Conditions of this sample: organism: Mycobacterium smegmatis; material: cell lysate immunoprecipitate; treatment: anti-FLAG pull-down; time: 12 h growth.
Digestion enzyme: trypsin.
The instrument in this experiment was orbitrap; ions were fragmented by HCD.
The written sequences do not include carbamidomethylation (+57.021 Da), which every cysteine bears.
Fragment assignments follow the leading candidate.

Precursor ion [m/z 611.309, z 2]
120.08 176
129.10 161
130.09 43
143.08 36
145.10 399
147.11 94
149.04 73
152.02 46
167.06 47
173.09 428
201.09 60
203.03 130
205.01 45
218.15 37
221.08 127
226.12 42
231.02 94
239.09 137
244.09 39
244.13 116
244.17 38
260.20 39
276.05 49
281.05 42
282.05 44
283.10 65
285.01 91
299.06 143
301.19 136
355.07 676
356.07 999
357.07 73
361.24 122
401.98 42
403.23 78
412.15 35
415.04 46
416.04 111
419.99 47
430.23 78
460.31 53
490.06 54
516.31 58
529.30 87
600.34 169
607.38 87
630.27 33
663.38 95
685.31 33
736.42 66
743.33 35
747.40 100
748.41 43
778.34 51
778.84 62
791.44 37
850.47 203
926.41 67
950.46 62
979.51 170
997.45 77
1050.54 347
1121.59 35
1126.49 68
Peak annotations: a2 = 145.10, b2 = 173.09, a3 = 244.17, y3 = 403.23, y4 = 516.31, y8 = 950.46
Proposed sequence: TAVSTDMLVER (0.65)
Precursor neutral mass: 1220.603 Da